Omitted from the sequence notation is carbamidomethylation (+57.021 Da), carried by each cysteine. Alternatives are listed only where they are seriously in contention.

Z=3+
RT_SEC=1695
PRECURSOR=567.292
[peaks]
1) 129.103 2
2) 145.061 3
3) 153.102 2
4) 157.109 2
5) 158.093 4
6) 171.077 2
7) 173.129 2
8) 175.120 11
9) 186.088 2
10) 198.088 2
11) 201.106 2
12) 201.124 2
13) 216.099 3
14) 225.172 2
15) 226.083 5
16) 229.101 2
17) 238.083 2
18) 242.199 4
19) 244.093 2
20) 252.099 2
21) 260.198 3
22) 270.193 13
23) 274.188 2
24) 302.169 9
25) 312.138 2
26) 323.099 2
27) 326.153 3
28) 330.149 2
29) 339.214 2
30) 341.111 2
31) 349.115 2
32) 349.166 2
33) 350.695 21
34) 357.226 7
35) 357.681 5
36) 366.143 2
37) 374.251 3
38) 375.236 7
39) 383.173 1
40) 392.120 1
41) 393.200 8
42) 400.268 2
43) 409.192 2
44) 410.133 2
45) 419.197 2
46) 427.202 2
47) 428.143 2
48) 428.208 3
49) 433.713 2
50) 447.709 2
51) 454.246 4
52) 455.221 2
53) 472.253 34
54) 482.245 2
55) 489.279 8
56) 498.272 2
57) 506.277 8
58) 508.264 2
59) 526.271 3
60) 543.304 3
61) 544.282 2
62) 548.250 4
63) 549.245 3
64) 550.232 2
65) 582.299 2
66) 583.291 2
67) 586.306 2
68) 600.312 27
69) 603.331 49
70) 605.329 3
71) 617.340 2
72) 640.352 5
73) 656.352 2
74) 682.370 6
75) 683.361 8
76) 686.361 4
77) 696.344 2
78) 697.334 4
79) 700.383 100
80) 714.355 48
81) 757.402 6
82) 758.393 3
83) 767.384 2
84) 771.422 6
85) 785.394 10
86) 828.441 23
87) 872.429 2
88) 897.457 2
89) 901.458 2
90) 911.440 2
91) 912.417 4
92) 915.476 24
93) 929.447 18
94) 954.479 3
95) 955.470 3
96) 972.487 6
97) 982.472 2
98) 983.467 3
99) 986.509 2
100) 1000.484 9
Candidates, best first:
#1 RISDQNASGAPPMTVR (99%)
Mods: none; Formula: C69H118N24O24S; Bonds covered: 14 of 15; Taxon: Homo sapiens; Observed mass: 1698.854 Da; Stretches of unproven order: R1-I2
Explained peaks: 145.061 is internal SG; 157.109 is y(1)-H2O; 158.093 is y(1)-NH3; 173.129 is internal IS-CO; 175.120 is y(1); 186.088 is internal NA; 198.088 is internal ASG-H2O; 201.106 is internal PM-CO; 201.124 is internal IS; 216.099 is internal ASG; 229.101 is internal PM; 242.199 is a(2); 244.093 is internal DQ; 270.193 is b(2); 274.188 is y(2); 302.169 is y(5)(2+); 312.138 is internal PMT-H2O; 326.153 is internal PPM; 330.149 is internal PMT; 339.214 is b(3)-H2O; 349.166 is b(6)-NH3(2+); 350.695 is y(6)(2+); 357.226 is b(3); 357.681 is b(6)(2+); 375.236 is y(3); 393.200 is b(7)(2+); 427.202 is internal PPMT; 428.208 is b(8)-NH3(2+); 454.246 is b(4)-H2O; 472.253 is b(4); 506.277 is y(4); 526.271 is internal PPMTV; 582.299 is b(5)-H2O; 583.291 is b(5)-NH3; 586.306 is y(5)-NH3; 600.312 is b(5); 603.331 is y(5); 682.370 is y(6)-H2O; 683.361 is y(6)-NH3; 686.361 is a(6); 696.344 is b(6)-H2O; 697.334 is b(6)-NH3; 700.383 is y(6); 714.355 is b(6); 757.402 is a(7); 767.384 is b(7)-H2O; 771.422 is y(7); 785.394 is b(7); 828.441 is y(8); 872.429 is b(8); 897.457 is y(9)-H2O; 901.458 is a(9); 911.440 is b(9)-H2O; 912.417 is b(9)-NH3; 915.476 is y(9); 929.447 is b(9); 972.487 is a(10); 982.472 is b(10)-H2O; 986.509 is y(10); 1000.484 is b(10)

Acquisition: In terms of species, the sample is from Homo sapiens. Fragmentation method: HCD.